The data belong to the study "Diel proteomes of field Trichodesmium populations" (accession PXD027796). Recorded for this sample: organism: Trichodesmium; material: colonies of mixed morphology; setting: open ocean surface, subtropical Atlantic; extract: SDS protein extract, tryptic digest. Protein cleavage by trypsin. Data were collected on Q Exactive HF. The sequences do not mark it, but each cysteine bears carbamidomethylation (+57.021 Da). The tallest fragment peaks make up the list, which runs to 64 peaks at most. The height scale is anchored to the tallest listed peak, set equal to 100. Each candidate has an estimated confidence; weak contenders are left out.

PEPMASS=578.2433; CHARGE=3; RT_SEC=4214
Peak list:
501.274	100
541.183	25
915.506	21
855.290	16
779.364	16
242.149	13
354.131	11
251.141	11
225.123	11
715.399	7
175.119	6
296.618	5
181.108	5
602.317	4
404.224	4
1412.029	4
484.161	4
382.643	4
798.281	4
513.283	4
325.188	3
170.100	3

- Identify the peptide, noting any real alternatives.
  AHCDGPCGVYDPASAR
Match probability: 0.99

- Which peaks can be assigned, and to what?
  175.119 → y1+
404.224 → y4+
501.274 → y5+
251.141 → y5++
779.364 → y7+
484.161 → b4+
541.183 → b5+
798.281 → b7+
855.290 → b8+
181.108 → a2+

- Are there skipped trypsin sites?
  None.